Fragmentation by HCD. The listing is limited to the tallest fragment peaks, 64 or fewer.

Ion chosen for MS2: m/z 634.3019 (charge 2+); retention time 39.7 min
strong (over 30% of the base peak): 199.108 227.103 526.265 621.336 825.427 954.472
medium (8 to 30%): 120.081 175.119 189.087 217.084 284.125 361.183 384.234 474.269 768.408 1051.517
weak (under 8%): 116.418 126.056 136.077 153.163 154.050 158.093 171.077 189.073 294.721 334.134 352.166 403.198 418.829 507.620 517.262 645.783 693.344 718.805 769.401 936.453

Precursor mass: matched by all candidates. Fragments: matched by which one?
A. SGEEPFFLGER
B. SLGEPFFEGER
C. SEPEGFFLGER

The answer is C. The number of matched b and y ions is 5 for A, 2 for B and 10 for C.

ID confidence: very high
Explained peaks:
- y(1), 175.119
- y(3), 361.183
- y(4), 474.269
- y(5), 621.336
- y(6), 768.408
- y(7), 825.427
- y(8), 954.472
- y(9), 1051.517
- y(9)++, 526.265
- b(2), 217.084
- y(1)-NH3, 158.093
- y(8)-H2O, 936.453
- y(9)-H2O++, 517.262
- a(2), 189.087
- int. EP-CO, 199.108
- int. EP, 227.103
- int. PEG, 284.125
- int. GFF, 352.166
- immonium F, 120.081